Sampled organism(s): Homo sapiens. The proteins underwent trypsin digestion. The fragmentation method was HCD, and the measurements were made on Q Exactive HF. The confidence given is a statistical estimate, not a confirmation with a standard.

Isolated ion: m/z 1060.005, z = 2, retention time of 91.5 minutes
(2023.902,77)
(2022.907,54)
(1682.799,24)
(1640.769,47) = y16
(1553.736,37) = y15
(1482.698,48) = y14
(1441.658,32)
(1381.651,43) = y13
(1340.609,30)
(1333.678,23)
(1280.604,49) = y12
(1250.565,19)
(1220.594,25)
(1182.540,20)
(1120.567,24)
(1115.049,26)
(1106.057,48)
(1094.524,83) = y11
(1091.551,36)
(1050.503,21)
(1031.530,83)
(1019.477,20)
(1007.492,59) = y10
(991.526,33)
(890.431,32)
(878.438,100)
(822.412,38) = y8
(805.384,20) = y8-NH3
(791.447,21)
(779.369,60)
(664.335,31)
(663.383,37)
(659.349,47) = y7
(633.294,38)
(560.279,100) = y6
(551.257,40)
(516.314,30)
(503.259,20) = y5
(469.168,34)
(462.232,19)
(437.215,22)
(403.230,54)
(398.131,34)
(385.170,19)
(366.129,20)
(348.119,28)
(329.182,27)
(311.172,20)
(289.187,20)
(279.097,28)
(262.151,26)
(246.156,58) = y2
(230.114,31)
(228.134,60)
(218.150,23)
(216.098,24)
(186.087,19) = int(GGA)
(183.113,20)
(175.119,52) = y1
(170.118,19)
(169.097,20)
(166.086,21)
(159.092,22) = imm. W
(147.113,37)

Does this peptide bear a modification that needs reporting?
Modifications to report: none.

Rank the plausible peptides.
RNAHSATTWSGQYVGGAEAR
Confidence in the match: confident

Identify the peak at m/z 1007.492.
The peak at m/z 1007.492 is y10: the last 10 residues (GQYVGGAEAR), charge 1+.

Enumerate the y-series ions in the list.
y1, y2, y5, y6, y7, y8, y10, y11, y12, y13, y14, y15 and y16.

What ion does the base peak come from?
Ion: y6. m/z: 560.279. Corresponds to the last 6 residues (GGAEAR), charge 1+.